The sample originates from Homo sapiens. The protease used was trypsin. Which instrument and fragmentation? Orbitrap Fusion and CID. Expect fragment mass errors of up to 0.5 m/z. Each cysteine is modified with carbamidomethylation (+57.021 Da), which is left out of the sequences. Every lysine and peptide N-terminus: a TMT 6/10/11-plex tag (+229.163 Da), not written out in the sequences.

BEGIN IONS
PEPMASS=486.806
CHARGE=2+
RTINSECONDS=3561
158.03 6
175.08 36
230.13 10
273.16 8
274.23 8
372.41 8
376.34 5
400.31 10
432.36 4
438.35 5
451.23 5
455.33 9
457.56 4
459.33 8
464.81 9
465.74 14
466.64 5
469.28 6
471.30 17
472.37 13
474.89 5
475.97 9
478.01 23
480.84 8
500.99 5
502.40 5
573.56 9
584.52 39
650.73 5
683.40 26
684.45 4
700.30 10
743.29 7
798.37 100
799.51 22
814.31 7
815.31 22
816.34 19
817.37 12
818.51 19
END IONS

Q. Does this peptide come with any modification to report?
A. No modifications to list.

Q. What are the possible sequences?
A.
* GLALVDR [confident]

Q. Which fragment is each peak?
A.
  175.08 y1+
  502.40 y4+
  573.56 y5+
  400.31 b2+
  471.30 b3+
  584.52 b4+
  683.40 b5+
  798.37 b6+
  158.03 y1-NH3+
  273.16 y2-NH3+
  372.41 a2+
  478.01 precursor-H2O++
  684.45 b5+ iso1
  799.51 b6+ iso1

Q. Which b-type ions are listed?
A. b2, b3, b4, b5 and b6.